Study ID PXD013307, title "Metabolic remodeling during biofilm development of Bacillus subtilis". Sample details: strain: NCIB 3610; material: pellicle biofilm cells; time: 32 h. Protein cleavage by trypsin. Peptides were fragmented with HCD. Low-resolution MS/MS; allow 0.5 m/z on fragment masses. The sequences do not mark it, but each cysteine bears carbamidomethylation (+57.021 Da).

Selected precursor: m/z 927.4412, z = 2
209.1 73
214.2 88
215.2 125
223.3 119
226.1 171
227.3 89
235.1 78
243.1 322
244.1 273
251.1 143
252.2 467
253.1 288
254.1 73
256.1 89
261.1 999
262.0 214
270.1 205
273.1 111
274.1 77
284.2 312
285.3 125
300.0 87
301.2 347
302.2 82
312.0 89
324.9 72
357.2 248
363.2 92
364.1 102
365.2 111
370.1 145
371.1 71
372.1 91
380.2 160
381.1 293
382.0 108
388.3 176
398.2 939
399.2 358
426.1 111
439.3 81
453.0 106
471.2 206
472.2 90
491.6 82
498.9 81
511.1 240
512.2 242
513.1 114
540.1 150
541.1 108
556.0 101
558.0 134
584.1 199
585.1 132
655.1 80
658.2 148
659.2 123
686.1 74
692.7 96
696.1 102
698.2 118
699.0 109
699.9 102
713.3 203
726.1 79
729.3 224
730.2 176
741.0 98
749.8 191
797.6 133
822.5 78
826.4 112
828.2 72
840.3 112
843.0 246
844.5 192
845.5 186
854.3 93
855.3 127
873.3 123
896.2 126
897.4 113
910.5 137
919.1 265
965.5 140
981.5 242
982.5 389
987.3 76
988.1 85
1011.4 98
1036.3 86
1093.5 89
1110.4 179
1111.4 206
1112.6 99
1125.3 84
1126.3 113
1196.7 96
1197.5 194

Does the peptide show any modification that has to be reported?
Nope.

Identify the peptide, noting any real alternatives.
{"GLWNSWEHDAFIHNK": 0.99}

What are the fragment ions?
243.1 -> y2-H2O | 261.1 -> y2 | 357.2 -> b3 | 381.1 -> y3-NH3 | 382.0 -> y3-NH3 isotope | 398.2 -> y3 | 399.2 -> y3 isotope | 471.2 -> b4 | 472.2 -> b4 isotope | 511.1 -> y4 | 658.2 -> y5 | 729.3 -> y6 | 826.4 -> y7-H2O | 844.5 -> y7 | 855.3 -> b7-H2O | 873.3 -> b7 | 981.5 -> y8 | 1093.5 -> y9-NH3 | 1110.4 -> y9 | 1125.3 -> b9

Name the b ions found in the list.
b3, b4, b7 and b9.

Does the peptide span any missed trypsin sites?
No missed sites.

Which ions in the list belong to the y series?
y2, y3, y4, y5, y6, y7, y8 and y9.